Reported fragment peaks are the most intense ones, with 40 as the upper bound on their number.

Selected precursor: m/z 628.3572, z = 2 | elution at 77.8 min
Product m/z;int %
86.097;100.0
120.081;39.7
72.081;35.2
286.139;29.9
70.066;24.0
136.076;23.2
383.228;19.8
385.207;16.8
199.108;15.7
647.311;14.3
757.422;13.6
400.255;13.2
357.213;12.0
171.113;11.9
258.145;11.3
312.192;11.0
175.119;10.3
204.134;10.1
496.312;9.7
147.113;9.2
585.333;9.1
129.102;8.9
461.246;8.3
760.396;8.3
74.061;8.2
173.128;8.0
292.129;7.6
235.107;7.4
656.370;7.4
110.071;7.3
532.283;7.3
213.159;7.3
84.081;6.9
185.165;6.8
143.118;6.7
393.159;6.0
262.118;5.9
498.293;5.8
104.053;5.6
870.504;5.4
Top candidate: TPLALLN[Deamidated]AGASAR
Probability correct: 90%
Alternative assignments: none in contention
Molecular formula: C54H94N16O18
Theoretical neutral mass: 1254.6932 Da
Error: +5.3 ppm
Share of listed intensity explained: 43%
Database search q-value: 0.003
Protein's organism: Cryptococcus neoformans
Matched peaks:
86.097: imm. L/I
70.066: imm. P
383.228: b4
199.108: b2
647.311: y7
171.113: a2
312.192: b3
175.119: y1
496.312: b5
461.246: y5
760.396: y8
74.061: a1
532.283: y6

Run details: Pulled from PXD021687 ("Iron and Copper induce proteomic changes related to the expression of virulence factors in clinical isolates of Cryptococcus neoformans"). Sample organism: Cryptococcus neoformans VNI. Sample conditions: strain: clinical isolate 2807 (VNI); material: cytoplasmic protein extract of yeast cells; medium: minimal medium. Proteins were subjected to digestion with trypsin. Note that the instrument was Q Exactive HF.